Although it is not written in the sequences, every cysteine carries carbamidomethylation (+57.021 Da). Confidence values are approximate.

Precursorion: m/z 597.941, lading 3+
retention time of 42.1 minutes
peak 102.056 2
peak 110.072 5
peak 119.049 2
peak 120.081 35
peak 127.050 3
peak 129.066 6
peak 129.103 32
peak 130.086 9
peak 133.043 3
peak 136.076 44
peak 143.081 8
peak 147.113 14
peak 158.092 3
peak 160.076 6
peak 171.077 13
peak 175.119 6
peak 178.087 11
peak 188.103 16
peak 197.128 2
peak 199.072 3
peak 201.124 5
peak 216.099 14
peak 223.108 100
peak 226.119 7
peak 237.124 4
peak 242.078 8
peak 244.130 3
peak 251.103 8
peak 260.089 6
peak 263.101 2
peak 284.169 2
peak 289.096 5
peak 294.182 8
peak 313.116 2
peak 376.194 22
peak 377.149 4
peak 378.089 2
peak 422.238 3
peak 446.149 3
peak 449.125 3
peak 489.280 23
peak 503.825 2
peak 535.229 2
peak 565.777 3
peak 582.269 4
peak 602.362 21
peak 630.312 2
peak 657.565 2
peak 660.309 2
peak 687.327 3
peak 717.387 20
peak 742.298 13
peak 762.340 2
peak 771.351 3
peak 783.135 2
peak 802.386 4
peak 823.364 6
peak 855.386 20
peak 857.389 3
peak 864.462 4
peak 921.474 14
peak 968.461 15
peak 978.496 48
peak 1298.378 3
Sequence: SYGSDADKIICCGAFK (prob. 0.99)
PTMs: only the fixed ones; Monoisotopic mass: 1790.7968 Da; Share of listed intensity explained: 54%; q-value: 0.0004; Protein match: Solute-binding family 5 protein (TPE_0986, S5ZLM5); Neutral mass: 1790.801 Da; Stretches of unproven order: S1-Y2, G3-K8, G13-A14
Identified fragments:
147.11	y1
294.18	y2
422.24	y4
582.27	y5
742.30	y6
855.39	y7
968.46	y8
771.35	y14^2
251.10	b2
823.36	b15^2
129.10	y1-H2O
130.09	y1-NH3
762.34	y14-H2O^2
377.15	b4-H2O
223.11	a2
129.07	internal GA
242.08	internal GSD-H2O
244.13	internal DK
260.09	internal GSD
289.10	internal CGA
378.09	internal CCG
449.13	internal CCGA
120.08	Imm-F
133.04	Imm-C(cam)
136.08	Imm-Y
Further peaks fit a co-eluting peptide: NTGGFDIIGSGR, charge 2, m/z 597.30; its peaks: y1 175.12, b2 216.10, y4 376.19, y5 489.28, y6 602.36, y7 717.39, y8 864.46, y9 921.47, y10 978.50

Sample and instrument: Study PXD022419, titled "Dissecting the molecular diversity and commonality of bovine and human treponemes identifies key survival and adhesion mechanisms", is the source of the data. Experimental condition: organism: Treponema pedis; material: cell pellet. Digestion was done with trypsin. Instrument = Q Exactive.